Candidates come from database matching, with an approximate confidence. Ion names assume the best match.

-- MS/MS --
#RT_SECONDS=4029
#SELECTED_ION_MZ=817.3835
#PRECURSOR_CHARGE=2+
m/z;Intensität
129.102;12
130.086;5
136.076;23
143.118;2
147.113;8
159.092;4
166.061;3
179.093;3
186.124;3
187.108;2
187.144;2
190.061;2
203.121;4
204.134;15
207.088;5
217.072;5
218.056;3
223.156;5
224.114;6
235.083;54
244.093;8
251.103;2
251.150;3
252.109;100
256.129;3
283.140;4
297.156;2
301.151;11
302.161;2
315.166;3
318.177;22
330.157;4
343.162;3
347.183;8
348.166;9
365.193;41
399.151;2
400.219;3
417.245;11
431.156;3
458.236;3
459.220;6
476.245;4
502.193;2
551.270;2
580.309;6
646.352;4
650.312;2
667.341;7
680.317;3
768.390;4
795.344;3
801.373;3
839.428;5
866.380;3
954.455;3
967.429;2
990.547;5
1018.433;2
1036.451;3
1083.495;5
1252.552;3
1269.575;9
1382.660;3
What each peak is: 129.102 = y1-H2O, 130.086 = y1-NH3, 136.076 = imm Y, 147.113 = y1, 159.092 = imm W, 186.124 = y2-H2O, 187.108 = y2-NH3, 204.134 = y2, 223.156 = int(HI-CO), 224.114 = a2, 235.083 = b2-NH3, 251.103 = int(SY), 251.150 = int(HI), 252.109 = b2, 301.151 = y3-NH3, 318.177 = y3, 347.183 = b3-H2O, 348.166 = b3-NH3, 365.193 = b3, 400.219 = y4-NH3, 417.245 = y4, 431.156 = int(WED), 502.193 = int(WEDA), 551.270 = b4, 580.309 = y5, 650.312 = y6-NH3, 667.341 = y6, 680.317 = b5, 768.390 = y7, 795.344 = b6, 839.428 = y8, 866.380 = b7, 954.455 = y9, 967.429 = b8, 1036.451 = b9-H2O, 1083.495 = y10, 1252.552 = y11-NH3, 1269.575 = y11, 1382.660 = y12
ID: NHIWEDATSYVNGK (secure)
PTMs: none | Formula: C72H104N20O24 | Calculated monoisotopic mass: 1632.7532 Da | Intensity explained: 83% | Neutral mass: 1632.752 Da | Order taken from the database: N1-H2

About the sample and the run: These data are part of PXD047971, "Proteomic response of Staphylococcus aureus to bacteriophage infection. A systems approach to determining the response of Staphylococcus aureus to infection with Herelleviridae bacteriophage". Derived from Staphylococcus aureus. The study asks how a phage-resistant clinical Staphylococcus aureus strain of sequence type 239 responds to infection with a Herelleviridae phage. Exponential cultures were either infected with phage vB_SauM-515A1 at MOI 10 or left uninfected for 30 min, in three biological replicates, and analysed by proteomics alongside transcriptomics. Sample details: strain: SA191REV (sequence type 239); material: cells; medium: LB. Digestion enzyme: trypsin. Run on Q Exactive HF.